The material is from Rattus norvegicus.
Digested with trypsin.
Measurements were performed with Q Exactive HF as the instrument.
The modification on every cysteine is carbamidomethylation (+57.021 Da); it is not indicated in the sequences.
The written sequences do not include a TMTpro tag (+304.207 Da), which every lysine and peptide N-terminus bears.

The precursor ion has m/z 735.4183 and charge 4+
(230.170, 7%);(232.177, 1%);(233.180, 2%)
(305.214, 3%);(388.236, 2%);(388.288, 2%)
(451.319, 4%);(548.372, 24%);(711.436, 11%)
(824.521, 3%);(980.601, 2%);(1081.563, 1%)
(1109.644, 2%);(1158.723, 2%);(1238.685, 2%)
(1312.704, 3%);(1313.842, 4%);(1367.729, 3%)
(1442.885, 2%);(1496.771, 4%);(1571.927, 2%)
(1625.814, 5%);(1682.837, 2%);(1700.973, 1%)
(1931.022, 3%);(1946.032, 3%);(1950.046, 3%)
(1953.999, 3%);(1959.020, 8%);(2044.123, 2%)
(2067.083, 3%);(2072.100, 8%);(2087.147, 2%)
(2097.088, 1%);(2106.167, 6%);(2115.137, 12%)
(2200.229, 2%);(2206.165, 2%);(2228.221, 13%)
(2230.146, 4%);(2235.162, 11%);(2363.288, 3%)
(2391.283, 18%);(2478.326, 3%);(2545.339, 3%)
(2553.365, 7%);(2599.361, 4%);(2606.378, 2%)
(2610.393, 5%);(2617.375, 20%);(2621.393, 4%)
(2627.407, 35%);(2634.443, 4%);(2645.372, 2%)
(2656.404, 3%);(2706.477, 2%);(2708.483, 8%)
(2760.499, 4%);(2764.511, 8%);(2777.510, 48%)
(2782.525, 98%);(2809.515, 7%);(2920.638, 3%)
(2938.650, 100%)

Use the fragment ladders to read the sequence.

With a charge of 4+, the precursor at m/z 735.4183 amounts to 2937.644 Da as a neutral molecule.

y fragments, read from the C-terminus, starting with one water and one proton (19.018):
y1 451.319: +432.301 = K(+304.21)
y2 548.372: +97.053 = P
y3 711.436: +163.064 = Y
y4 824.521: +113.085 = L/I
y6 1313.842: +489.321 = a gap that may be G + K(+304.21) (this step gives no order)
y7 1442.885: +129.043 = E
y8 1571.927: +129.042 = E
y9 1700.973: +129.046 = E
From the final y ion to the whole peptide (MH+): 1237.68 = unidentified residues

From the N-terminus, the b series, with one proton (1.007) as its origin:
b(n) 980.601: +979.594 = unidentified residues
b(n) 1109.644: +129.043 = E
b(n) 1238.685: +129.041 = E
b(n) 1367.729: +129.044 = E
b(n) 1496.771: +129.042 = E
b(n) 1625.814: +129.043 = E
b(n) 1682.837: +57.023 = G
b(n) 2115.137: +432.300 = K(+304.21)
b(n) 2228.221: +113.084 = L/I
b(n) 2391.283: +163.062 = Y
MH+ less water exceeds the last b ion by 529.36, corresponding to a gap that may be K(+304.21) + P (this step gives no order)

That gives <979.594>EEEEEGKLYPK; these steps do not settle the rest. Leu and Ile weigh the same, so both are written L.

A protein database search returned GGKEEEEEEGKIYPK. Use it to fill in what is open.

Gap 979.594 -> [TMTpro]-GGK[TMTpro]E (979.595)
The whole peptide comes to 2937.644 Da, against 2937.644 measured.

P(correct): 0.99
Annotated peaks:
ion	m/z
precursor	2938.650
y2	548.372
b13	2391.283
b12	2228.221
b11	2115.137
y3	711.436
b9	1625.814
y6	1313.842
y1	451.319
b8	1496.771
cleaved tag	305.214
y4	824.521
a13	2363.288
b7	1367.729
b6	1238.685
a11	2087.147
b4	980.601
b5	1109.644
y7	1442.885
a12	2200.229
b10	1682.837
y8	1571.927
y9	1700.973